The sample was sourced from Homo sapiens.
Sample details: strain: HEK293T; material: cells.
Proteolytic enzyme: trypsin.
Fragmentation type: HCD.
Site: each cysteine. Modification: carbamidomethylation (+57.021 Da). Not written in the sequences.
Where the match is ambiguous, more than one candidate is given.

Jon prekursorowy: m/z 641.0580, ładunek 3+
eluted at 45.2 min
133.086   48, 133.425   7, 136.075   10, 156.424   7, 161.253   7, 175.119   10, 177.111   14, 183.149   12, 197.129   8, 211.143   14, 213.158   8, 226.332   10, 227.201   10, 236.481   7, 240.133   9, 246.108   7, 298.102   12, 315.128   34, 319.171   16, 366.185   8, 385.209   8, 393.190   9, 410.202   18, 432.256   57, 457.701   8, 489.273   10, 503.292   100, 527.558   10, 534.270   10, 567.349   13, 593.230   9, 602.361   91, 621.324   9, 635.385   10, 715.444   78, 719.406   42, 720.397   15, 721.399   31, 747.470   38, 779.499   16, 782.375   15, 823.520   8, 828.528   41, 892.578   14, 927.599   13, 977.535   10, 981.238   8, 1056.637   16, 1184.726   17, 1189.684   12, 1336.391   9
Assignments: 175.119: y1 +R, 319.171: y3 +GS, 432.256: y4 +L, 503.292: y5 +A, 602.361: y6 +V, 715.444: y7 +L, 828.528: y8 +L, 927.599: y9 +V, 1056.637: y10 +E, 1184.726: y11 +K, 747.470: y14++ +PLV, 315.128: b3 +QGE, 298.102: b3-NH3, 410.202: b4-H2O, 621.324: b6-NH3, 719.406: b7-H2O, 720.397: b7-NH3, 977.535: b9-NH3, 1189.684: b11-NH3, 183.149: internal LP-CO, 211.143: internal LP, 213.158: internal LV, 567.349: internal PLVKE
Likeliest peptide: QGELPLVKEVLLVALGSR
Confidence: 0.99
Precursor mass error: +5.9 ppm | Protein match: Cleavage and polyadenylation specificity factor subunit 1 (CPSF1, Q10570) | Protein's organism: Homo sapiens | Residues the ladder does not order: Q1-E3, P5-V7, G16-S17